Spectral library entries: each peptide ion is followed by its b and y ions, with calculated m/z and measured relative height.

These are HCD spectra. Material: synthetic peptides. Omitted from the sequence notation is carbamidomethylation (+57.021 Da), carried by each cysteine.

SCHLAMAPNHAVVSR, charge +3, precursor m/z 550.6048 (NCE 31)
175.119 13 y1
248.070 16 b2
262.151 8 y2
334.696 46 y6++
361.219 23 y3
385.129 71 b3
391.717 8 y7++
434.694 2 b8++
440.243 82 y8++
460.288 76 y4
475.762 43 y9++
498.213 29 b4
531.325 100 y5
541.282 24 y10++
560.245 14 b10++
569.250 27 b5
576.801 68 y11++
595.763 10 b11++
633.343 35 y12++
645.298 3 b12++
668.384 28 y6
700.291 17 b6
701.872 22 y13++
771.328 29 b7
782.427 14 y7
879.480 45 y8
950.517 10 y9
982.423 11 b9
1081.557 5 y10
1152.594 10 y11
1265.678 2 y12

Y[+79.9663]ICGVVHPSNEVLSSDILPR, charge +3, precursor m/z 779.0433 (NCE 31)
175.119 5 y1
272.172 21 y2
357.121 23 b2
385.256 17 y3
498.340 35 y4
517.152 25 b3
574.173 3 b4
613.367 22 y5
668.773 13 b11++
673.242 4 b5
700.399 39 y6
713.880 4 y13++
782.410 21 y14++
787.431 100 y7
831.944 5 y15++
900.515 75 y8
909.369 11 b7
909.989 42 y17++
990.004 69 y18++
999.583 10 y9
1128.626 4 y10
1336.539 17 b11
1426.754 38 y13
1435.608 11 b12

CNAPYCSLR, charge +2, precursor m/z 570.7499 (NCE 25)
175.119 5 y1
275.081 43 b2
288.203 2 y2
346.118 52 b3
375.235 6 y3
398.195 14 y6++
433.713 13 y7++
535.266 10 y4
606.234 2 b5
698.329 11 y5
795.382 100 y6
866.419 38 y7
980.462 4 y8

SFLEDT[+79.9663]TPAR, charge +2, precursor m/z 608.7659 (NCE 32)
175.119 21 y1
235.108 100 b2
246.156 4 y2
343.209 45 y3
348.192 15 b3
444.257 28 y4
477.234 4 b4
491.716 11 y8++
740.297 16 y6
869.340 21 y7
982.424 32 y8

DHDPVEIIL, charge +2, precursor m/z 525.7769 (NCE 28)
132.102 19 y1
245.186 26 y2
347.146 5 b6++
368.120 7 b3
403.688 8 b7++
564.241 4 b5
693.284 53 b6
806.368 100 b7
919.452 13 b8

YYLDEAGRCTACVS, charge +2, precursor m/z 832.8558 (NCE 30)
205.118 10 y2
327.134 100 b2
365.149 9 y3
440.218 12 b3
555.245 11 b4
615.266 11 b10++
650.785 15 b11++
910.387 28 y8
968.447 14 b8
981.424 36 y9
1110.467 28 y10
1128.478 8 b9
1225.494 43 y11
1229.526 10 b10
1300.563 51 b11
1338.578 40 y12
1460.593 18 b12

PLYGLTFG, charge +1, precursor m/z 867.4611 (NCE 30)
211.144 92 b2
223.108 10 y2
324.155 15 y3
374.207 40 b3
431.229 100 b4
544.313 42 b5
645.361 22 b6
657.324 7 y6
770.408 2 y7
792.429 5 b7

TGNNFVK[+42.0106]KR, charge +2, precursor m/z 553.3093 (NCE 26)
159.076 21 b2
175.119 36 y1
273.119 9 b3
303.214 21 y2
387.162 21 b4
417.253 20 y6++
473.319 50 y3
474.275 100 y7++
502.785 77 y8++
534.231 9 b5
572.388 70 y4
719.456 50 y5
833.499 36 y6
947.542 9 y7

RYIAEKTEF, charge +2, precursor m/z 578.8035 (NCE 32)
166.086 13 y1
295.129 6 y2
320.172 4 b2
381.219 2 b6++
396.177 7 y3
431.743 40 b7++
433.256 19 b3
496.264 62 b8++
504.293 27 b4
524.271 8 y4
633.336 81 b5
653.314 2 y5
724.351 2 y6
761.430 100 b6
862.478 20 b7
991.521 3 b8
1000.499 1 y8